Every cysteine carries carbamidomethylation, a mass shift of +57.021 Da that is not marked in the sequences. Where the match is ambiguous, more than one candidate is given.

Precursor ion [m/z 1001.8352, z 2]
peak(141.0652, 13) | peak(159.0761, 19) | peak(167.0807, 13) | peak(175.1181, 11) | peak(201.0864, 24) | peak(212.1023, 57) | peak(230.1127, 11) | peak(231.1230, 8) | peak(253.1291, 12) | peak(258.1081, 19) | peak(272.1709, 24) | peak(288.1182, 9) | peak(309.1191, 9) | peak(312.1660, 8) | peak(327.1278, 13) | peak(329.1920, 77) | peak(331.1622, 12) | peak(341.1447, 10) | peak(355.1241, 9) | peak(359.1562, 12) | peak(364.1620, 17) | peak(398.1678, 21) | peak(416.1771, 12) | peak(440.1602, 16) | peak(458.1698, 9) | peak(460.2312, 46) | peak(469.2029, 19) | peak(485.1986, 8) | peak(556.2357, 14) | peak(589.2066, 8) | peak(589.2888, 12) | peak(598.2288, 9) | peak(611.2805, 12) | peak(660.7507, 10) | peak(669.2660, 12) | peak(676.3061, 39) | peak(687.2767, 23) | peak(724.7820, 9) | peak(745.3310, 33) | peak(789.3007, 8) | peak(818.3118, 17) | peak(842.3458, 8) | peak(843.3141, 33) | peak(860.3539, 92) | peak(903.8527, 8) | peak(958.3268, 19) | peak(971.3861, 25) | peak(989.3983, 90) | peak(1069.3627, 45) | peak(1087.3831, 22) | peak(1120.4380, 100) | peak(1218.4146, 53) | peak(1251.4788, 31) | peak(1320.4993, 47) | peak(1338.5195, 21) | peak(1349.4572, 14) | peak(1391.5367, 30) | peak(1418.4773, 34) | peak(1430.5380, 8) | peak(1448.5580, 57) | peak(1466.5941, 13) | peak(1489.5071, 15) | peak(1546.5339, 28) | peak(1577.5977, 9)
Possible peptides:
1. ASAEGAS(+79.97)MMEDS(+79.97)SEMGPR	90%
2. ASAEGAS(+79.97)MMEDSS(+79.97)EMGPR	5%
Mods: phosphorylation on S7 and phosphorylation on S12; Calculated monoisotopic mass: 2001.6557 Da; Precursor error: +0.1 ppm; Explained intensity: 73%; Backbone bonds with an ion: 14 of 17; Neutral mass: 2001.656 Da
Fragment ions (first sequence):
1120.4380 → y10-H3PO4
860.3539 → y8-H3PO4
989.3983 → y9-H3PO4
329.1920 → y3
212.1023 → b3-H2O
1218.4146 → y10
460.2312 → y4
1069.3627 → y9-H2O
676.3061 → y6
1418.4773 → y12-H3PO4
745.3310 → y7-H3PO4
843.3141 → y7
1251.4788 → y11-H3PO4
1546.5339 → y14-H3PO4
201.0864 → int(AE)
272.1709 → y2
687.2767 → b8-H3PO4
1087.3831 → y9
398.1678 → b5-H2O
958.3268 → y8
469.2029 → b6-H2O
159.0761 → b2
258.1081 → int(AEG)
818.3118 → b9-H3PO4
1489.5071 → y13-H3PO4
1349.4572 → y11
556.2357 → b7-H3PO4
141.0652 → b2-H2O
416.1771 → b5
331.1622 → a4
359.1562 → b4
175.1181 → y1
230.1127 → b3
341.1447 → b4-H2O
288.1182 → int(SAE)
312.1660 → y3-NH3

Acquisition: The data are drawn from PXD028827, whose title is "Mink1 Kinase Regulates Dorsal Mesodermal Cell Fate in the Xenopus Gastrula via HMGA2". Taxonomy: Xenopus tropicalis. Conditions of this sample: material: whole embryo lysate, soluble fraction; genotype: mink1 crispant; treatment: Cas9 with mink1 sgRNA injection; time: stage 11.5. MS instrument: LTQ Orbitrap Elite.